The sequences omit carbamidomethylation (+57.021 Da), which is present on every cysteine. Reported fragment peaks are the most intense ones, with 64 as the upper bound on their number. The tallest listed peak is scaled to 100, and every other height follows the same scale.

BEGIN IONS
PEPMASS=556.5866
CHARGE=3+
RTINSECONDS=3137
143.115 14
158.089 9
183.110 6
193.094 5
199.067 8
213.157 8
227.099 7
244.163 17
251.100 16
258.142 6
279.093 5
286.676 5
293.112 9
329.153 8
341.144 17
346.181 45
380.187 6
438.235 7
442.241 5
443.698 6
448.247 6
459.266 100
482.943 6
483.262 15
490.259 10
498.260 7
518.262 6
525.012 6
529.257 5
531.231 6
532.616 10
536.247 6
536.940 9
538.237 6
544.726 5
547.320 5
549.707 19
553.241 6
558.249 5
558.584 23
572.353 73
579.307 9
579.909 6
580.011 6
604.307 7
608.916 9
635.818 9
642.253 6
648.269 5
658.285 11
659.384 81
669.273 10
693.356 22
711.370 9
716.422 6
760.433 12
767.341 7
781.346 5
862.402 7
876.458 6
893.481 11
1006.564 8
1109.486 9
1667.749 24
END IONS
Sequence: IEHYDIDLDYDEK
Confidence in the match: 0.90
Modifications: none; Molecular formula: C74H106N16O28; Calculated mass: 1666.7362 Da; Mass error: +1.0 ppm; Matched intensity: 8%; Cleavages seen: 4 of 12
Peak annotations: 669.273 (y5), 380.187 (b3 +IEH), 658.285 (b5 +YD), 443.698 (b7 2+ +ID), 258.142 (y2-H2O), 1667.749 (prec)

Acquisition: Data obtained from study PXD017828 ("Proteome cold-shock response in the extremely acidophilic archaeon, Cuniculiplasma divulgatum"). This one is from Cuniculiplasma divulgatum. Sample conditions: strain: S5 (JCM 30642T); material: cells; medium: modified DSMZ medium 88. The digest was prepared with trypsin.